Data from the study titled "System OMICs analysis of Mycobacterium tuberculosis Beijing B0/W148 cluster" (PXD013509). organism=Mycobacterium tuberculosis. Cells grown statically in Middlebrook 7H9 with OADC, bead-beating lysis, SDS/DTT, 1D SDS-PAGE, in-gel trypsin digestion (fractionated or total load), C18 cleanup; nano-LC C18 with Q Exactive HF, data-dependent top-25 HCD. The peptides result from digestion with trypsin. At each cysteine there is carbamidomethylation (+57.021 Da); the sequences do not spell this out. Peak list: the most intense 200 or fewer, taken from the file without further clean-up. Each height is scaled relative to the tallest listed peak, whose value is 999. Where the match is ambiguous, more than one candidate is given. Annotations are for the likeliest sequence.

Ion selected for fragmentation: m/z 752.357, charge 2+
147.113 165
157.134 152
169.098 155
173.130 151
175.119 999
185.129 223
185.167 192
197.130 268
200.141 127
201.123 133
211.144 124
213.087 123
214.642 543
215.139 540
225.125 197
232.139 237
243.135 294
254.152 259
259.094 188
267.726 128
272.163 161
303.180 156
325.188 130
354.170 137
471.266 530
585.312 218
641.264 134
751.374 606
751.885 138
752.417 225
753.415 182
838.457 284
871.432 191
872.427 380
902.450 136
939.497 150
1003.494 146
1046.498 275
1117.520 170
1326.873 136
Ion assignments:
175.119 → y1 +R
232.139 → y2 +G
303.180 → y3 +A
471.266 → y5 +PA
585.312 → y6 +N
902.450 → y9 +GM[+15.9949]L
1003.494 → y10 +T
243.135 → b2 +EL
838.457 → y9-CH4SO
939.497 → y10-CH4SO
225.125 → b2-H2O
354.170 → b3-H2O
215.139 → a2
169.098 → int PA
259.094 → int EE
325.188 → int LNP
ID: ELEETGM[+15.9949]LNPAAGR
How sure: 99%
Formula: C61H102N18O24S
Calculated monoisotopic mass: 1502.7035 Da
Intensity explained: 46%
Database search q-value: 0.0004
Residues the ladder does not order: E1-L2, G6-L8, P10-A11